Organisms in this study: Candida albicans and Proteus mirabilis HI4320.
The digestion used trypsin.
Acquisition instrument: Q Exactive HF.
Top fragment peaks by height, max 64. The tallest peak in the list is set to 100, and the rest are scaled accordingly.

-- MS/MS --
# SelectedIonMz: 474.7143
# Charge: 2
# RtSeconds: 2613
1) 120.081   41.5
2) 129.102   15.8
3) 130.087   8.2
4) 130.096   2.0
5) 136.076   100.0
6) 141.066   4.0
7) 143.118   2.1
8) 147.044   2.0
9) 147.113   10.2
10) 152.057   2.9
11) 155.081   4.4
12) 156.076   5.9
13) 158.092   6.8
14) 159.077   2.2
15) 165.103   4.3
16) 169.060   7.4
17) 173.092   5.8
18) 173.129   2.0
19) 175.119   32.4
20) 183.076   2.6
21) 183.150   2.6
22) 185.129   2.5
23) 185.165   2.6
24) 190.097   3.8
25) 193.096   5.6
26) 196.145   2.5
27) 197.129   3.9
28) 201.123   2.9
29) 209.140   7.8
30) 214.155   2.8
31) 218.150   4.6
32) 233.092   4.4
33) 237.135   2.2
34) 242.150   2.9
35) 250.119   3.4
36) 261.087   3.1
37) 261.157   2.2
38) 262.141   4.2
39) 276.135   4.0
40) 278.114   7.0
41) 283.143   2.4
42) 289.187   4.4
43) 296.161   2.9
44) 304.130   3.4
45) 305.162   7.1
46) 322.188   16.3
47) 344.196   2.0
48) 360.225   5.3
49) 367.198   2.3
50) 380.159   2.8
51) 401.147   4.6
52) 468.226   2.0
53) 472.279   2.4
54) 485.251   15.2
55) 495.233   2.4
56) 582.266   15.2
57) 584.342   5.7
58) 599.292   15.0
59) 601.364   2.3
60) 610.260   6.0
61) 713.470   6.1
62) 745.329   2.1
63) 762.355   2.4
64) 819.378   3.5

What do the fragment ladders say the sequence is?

Charge 2+ and m/z 474.7143 put the neutral mass of the precursor at 947.414 Da.

Reading from the C-terminal end, the y series starts at water plus a proton (19.018):
y1 175.119: +156.101 = R
y2 322.188: +147.069 = F
y3 485.251: +163.063 = Y
y4 599.292: +114.041 = N
y5 762.355: +163.063 = Y
y6 819.378: +57.023 = G
Intact peptide (MH+) less the final y ion: 129.04 = E

We match the spectrum to EGYNYFR, calculated mass 947.414 Da.

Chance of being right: 0.99
Peak assignments:
y1: 175.119
y2: 322.188
y3: 485.251
y4: 599.292
y5: 762.355
y6: 819.378
y1-NH3: 158.092
y2-NH3: 305.162
y3-NH3: 468.226
y4-NH3: 582.266
y5-NH3: 745.329
b2-H2O: 169.060
a2: 159.077
internal YN-CO: 250.119
internal YN: 278.114
Imm-F: 120.081
Imm-Y: 136.076